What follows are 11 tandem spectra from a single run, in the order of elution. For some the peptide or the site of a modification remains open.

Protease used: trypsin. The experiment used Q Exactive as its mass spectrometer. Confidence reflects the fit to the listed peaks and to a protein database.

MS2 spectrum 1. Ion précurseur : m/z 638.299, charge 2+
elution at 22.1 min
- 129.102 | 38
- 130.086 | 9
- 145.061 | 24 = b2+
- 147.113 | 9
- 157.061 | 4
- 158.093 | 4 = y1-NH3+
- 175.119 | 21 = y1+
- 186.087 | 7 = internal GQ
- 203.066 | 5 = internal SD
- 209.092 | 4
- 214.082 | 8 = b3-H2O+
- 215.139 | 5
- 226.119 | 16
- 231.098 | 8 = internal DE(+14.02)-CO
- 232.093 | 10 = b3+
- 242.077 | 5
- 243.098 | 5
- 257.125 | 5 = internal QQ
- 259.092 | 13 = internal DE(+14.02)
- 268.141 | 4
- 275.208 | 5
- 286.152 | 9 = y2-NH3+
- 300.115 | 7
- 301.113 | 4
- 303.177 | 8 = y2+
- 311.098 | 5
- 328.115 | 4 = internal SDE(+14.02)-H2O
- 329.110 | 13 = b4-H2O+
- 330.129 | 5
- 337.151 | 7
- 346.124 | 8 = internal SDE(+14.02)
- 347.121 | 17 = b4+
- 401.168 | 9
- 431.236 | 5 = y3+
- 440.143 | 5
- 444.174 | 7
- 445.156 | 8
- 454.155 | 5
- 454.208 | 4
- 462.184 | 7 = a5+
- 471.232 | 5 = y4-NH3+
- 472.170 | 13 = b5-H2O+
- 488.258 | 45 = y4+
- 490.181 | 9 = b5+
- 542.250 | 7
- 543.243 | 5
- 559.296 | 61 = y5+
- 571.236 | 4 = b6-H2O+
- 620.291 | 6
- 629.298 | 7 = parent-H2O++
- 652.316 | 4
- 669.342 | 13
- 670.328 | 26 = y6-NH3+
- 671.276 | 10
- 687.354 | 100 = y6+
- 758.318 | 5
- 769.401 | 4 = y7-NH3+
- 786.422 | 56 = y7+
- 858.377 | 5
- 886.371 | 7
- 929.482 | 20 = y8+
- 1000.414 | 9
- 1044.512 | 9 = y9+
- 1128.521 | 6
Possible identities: {"SGSDE(+14.02)VQAGQQR": "90%"}
Bond coverage: 10 of 11
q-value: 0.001

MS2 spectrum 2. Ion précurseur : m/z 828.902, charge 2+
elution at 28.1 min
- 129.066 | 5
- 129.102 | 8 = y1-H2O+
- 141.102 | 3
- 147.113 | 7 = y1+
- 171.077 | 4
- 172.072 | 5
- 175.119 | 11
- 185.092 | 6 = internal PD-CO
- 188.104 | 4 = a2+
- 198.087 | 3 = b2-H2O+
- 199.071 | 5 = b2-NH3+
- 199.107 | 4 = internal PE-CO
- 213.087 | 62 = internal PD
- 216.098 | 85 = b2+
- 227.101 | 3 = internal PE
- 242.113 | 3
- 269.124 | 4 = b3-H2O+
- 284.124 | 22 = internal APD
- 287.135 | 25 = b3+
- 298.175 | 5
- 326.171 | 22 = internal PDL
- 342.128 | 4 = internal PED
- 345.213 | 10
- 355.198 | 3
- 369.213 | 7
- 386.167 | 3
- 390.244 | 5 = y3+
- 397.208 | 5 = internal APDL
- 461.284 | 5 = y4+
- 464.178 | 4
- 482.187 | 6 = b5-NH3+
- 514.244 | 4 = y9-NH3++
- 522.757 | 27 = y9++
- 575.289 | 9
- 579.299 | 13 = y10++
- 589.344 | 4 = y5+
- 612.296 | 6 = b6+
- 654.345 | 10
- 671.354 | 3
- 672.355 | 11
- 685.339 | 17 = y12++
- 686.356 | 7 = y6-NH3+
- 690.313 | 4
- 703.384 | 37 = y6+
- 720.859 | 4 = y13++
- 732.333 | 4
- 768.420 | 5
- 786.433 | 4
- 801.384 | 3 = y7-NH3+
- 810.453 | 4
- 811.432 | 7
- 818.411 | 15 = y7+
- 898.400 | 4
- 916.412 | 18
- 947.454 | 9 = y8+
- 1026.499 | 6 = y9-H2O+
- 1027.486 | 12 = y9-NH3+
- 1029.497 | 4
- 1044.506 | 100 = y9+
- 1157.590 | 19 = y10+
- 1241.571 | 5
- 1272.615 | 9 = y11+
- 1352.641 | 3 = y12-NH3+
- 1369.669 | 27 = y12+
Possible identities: {"TNAPDLPEDNQASRK selected as M+1": "99%"}
Bond coverage: 12 of 14
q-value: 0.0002

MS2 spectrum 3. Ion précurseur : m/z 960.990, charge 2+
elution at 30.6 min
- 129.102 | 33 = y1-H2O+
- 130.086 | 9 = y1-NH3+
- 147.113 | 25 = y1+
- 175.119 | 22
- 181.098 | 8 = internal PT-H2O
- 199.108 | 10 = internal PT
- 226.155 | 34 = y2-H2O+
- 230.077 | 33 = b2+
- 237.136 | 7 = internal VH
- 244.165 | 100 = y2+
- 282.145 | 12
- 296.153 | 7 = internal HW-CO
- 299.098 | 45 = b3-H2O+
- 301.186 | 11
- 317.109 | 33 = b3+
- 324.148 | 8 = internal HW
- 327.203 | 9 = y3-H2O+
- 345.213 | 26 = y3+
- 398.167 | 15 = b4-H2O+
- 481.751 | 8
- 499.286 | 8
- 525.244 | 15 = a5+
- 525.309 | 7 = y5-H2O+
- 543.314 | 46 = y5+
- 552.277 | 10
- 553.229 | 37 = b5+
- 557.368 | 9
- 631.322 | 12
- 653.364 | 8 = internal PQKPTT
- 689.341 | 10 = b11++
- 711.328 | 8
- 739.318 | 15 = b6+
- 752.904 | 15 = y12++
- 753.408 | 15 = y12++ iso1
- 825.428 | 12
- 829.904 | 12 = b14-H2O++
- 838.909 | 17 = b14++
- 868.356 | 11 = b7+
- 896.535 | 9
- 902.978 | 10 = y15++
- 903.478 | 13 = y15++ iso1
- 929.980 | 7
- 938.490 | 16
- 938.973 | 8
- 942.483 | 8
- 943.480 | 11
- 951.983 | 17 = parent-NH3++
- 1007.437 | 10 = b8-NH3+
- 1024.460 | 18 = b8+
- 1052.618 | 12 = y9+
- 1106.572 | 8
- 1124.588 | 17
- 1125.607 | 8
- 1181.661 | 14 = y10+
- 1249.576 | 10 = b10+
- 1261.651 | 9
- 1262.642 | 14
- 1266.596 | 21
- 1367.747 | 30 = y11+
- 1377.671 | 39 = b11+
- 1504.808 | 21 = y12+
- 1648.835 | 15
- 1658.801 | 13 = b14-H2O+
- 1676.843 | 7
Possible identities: {"DNSVHWERPQKPTTPK selected as M+1": "99%"}
Bond coverage: 13 of 15
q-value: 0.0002

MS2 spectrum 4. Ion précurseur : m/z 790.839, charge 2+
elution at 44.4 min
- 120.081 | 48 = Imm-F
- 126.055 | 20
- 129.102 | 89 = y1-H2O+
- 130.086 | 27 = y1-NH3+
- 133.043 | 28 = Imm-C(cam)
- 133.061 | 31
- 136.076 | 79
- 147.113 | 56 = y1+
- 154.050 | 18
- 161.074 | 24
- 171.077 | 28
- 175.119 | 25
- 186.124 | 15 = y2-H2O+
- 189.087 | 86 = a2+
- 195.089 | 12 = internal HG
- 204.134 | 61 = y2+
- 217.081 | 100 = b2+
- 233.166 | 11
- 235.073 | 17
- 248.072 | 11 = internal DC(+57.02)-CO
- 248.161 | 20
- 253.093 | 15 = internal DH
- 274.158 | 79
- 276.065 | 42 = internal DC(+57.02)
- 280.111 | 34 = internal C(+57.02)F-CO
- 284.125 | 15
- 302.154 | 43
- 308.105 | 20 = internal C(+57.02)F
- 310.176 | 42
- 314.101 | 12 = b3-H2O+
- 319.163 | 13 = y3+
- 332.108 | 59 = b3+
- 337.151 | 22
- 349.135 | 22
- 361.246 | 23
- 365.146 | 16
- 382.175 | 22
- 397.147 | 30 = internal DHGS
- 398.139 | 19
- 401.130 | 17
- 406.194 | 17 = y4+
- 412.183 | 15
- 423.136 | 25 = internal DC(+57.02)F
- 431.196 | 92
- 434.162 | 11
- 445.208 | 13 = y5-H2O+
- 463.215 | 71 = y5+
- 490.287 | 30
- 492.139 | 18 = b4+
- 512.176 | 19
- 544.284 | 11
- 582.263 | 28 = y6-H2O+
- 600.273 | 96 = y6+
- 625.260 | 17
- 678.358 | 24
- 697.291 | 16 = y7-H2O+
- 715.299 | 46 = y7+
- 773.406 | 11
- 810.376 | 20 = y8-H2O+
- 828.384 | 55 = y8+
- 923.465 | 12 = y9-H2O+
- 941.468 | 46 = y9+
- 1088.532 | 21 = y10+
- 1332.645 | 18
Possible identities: {"SEDC(+57.02)FILDHGSDGK selected as M+1": "99%"}
Bond coverage: 12 of 13
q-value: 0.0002

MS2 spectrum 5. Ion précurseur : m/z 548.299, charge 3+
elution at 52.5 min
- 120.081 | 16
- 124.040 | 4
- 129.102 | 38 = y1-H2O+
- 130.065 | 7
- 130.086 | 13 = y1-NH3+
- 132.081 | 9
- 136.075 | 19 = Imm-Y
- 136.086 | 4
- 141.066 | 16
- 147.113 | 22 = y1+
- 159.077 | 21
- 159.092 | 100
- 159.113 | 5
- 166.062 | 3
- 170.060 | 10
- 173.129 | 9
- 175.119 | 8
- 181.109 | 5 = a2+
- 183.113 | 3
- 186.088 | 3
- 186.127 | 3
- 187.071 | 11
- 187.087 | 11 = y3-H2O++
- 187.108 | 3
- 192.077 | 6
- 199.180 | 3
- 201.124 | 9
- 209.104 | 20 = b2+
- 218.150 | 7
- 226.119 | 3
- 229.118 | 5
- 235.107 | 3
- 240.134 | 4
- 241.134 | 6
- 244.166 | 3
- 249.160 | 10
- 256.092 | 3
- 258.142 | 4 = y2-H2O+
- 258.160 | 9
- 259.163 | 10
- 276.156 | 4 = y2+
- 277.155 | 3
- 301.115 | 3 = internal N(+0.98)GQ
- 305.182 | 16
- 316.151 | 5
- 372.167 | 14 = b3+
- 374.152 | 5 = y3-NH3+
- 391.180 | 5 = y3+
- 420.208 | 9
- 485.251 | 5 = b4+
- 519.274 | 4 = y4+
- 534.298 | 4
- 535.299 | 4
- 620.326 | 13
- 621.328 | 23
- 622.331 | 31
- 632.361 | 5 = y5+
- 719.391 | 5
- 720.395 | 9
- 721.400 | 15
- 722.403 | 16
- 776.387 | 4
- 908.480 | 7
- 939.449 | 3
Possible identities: {"AHYILN(+0.98)GQILKDEK": "85%"}
Bond coverage: 8 of 13
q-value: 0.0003

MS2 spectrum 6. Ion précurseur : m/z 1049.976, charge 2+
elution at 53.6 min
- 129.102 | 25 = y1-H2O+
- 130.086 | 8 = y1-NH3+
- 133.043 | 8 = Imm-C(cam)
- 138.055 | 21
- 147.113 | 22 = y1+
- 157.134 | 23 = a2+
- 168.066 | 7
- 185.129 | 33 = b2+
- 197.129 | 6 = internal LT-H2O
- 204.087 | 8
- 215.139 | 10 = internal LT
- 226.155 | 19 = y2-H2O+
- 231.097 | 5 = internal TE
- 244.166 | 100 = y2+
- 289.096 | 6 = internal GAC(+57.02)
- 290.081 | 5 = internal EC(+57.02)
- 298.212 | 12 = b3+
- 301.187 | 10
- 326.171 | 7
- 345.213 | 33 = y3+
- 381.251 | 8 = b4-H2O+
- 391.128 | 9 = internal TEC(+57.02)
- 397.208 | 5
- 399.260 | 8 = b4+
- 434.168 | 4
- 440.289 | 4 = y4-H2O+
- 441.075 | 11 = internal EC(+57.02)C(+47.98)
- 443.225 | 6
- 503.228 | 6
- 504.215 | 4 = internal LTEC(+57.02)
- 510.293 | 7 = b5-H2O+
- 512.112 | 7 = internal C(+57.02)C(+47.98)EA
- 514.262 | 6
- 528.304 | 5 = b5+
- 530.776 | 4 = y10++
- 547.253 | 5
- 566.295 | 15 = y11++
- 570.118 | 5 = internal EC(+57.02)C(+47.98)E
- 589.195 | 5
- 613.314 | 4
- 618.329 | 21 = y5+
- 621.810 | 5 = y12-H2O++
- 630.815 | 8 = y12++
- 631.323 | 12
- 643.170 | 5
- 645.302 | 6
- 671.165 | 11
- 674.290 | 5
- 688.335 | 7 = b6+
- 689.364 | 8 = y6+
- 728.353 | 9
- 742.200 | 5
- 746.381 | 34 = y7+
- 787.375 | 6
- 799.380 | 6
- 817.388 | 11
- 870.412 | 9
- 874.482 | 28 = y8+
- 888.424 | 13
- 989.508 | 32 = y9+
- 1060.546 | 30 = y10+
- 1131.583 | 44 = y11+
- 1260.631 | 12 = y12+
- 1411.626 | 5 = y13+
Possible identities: {"AILTEC(+57.02)C(+47.98)EAADKGAC(+57.02)LTPK": "90%"}
Bond coverage: 16 of 18

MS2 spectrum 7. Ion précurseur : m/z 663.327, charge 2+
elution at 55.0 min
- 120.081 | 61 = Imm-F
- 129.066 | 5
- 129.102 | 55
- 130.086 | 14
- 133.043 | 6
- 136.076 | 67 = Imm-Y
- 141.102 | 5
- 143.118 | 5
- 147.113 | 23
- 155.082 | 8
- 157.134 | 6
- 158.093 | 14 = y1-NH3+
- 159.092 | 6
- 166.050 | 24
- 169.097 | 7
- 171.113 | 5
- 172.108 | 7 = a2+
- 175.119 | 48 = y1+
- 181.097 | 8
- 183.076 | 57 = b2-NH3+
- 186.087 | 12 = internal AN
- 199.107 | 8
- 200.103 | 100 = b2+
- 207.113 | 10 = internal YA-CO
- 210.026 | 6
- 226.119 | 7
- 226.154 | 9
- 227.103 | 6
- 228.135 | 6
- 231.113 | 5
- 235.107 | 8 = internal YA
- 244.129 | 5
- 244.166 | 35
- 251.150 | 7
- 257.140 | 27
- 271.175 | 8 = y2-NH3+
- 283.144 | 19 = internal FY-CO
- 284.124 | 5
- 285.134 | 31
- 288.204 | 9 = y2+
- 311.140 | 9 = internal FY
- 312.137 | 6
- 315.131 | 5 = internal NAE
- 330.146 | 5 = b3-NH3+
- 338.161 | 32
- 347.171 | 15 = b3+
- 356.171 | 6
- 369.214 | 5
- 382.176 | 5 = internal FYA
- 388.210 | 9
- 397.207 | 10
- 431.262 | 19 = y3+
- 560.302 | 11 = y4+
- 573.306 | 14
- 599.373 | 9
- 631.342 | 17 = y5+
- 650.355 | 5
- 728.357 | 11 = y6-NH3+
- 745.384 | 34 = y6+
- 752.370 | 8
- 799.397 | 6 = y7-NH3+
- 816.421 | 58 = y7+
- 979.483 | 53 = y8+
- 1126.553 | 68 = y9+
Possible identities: {"AQFYANAEE(+14.02)LR": "85%"}
Bond coverage: 9 of 10
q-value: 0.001

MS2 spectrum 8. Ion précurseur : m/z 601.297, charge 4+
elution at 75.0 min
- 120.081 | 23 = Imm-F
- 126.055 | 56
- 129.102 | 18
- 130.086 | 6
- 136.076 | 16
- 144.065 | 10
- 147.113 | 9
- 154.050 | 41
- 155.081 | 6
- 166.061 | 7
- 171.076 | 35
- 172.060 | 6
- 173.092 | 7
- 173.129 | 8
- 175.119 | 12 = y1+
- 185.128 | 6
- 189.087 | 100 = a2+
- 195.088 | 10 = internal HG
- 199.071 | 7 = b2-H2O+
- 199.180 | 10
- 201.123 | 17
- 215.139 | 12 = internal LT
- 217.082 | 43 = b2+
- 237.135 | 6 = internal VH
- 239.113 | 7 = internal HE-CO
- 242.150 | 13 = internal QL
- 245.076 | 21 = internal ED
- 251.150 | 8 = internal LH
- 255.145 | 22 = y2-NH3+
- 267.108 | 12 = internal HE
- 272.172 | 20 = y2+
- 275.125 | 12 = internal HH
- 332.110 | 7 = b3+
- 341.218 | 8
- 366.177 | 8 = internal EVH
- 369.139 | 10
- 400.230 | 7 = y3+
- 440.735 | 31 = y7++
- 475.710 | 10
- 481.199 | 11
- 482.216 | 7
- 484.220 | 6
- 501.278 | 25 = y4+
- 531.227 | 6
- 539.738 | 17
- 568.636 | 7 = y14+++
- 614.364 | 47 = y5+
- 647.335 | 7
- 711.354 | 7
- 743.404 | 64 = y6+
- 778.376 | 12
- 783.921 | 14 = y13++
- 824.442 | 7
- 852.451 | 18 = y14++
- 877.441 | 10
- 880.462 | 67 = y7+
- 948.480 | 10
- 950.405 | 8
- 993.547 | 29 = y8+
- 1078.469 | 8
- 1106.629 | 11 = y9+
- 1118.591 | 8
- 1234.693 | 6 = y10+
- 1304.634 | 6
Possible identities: {"SEDEVHHGFQQLLHELTQPR selected as M+2": "99%"}
Bond coverage: 14 of 19
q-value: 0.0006

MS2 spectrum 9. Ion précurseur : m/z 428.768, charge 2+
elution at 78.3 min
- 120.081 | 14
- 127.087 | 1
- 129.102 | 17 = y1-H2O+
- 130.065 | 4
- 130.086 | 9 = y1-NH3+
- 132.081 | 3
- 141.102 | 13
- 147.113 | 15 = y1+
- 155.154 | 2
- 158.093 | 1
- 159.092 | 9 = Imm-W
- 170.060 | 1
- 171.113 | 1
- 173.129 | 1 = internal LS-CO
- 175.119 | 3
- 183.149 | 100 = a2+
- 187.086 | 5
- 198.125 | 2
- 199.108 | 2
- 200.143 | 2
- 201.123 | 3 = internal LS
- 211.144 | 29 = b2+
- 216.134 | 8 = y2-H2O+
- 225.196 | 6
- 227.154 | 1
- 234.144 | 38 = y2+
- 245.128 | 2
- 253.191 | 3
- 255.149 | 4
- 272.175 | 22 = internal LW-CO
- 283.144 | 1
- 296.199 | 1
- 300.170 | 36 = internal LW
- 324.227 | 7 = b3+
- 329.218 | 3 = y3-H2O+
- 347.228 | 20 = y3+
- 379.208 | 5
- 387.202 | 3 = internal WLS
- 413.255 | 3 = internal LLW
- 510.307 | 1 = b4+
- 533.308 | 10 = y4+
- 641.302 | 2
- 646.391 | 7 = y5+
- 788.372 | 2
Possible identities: {"(+26.02)-ALLWLSK": "90%"}
Bond coverage: 5 of 6
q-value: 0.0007

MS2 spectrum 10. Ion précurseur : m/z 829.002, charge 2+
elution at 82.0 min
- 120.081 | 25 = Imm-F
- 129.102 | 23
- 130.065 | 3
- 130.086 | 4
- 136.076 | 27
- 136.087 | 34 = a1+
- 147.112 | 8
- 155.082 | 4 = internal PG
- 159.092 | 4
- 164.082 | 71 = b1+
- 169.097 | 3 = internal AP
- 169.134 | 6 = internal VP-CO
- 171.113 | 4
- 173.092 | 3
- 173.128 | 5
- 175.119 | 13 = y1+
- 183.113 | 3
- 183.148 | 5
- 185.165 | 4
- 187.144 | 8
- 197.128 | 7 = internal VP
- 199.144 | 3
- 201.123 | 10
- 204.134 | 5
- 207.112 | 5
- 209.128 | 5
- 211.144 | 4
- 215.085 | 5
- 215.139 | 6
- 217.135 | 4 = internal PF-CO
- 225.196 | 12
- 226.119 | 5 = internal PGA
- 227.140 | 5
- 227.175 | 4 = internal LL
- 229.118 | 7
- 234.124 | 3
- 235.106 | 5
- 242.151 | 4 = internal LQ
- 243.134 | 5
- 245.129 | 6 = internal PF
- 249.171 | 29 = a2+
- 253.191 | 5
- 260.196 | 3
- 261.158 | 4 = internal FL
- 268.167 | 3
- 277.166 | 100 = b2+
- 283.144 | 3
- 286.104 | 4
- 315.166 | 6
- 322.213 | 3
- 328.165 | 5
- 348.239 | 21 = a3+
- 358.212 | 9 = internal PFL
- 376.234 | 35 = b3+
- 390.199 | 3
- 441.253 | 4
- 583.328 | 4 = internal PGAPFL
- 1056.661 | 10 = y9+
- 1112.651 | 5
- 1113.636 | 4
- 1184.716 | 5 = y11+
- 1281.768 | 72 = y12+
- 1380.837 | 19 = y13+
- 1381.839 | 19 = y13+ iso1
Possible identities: {"(+26.02)-HLVPGAPFLLQALVR": "40%"}

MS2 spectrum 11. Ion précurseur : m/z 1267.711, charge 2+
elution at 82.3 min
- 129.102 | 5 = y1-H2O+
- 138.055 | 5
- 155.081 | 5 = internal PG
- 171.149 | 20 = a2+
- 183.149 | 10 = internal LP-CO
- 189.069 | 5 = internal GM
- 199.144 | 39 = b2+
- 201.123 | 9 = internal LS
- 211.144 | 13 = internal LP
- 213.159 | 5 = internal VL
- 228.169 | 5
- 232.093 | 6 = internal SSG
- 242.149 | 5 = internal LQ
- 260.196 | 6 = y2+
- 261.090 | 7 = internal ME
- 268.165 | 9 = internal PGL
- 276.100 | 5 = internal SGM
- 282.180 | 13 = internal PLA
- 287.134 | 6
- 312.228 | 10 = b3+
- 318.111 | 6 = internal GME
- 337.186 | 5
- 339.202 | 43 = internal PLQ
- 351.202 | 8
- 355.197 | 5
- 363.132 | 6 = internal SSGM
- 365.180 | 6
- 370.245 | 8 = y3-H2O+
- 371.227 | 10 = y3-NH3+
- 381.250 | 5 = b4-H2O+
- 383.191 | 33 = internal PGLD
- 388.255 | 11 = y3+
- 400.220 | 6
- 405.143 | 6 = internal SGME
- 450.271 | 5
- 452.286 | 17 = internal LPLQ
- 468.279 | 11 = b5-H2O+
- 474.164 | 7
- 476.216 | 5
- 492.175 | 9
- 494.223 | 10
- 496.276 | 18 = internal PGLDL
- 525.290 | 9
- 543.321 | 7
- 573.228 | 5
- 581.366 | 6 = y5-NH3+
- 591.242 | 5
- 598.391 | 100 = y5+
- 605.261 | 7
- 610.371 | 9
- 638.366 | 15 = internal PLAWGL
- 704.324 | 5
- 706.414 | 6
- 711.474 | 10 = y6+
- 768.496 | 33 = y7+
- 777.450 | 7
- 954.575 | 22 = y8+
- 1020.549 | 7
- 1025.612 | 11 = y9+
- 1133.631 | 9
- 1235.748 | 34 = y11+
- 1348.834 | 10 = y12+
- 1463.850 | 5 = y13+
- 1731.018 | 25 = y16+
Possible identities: {"VVLSSGMEPGLDLPLAWGLPLQLK selected as M+1": "99%"}
Bond coverage: 13 of 23
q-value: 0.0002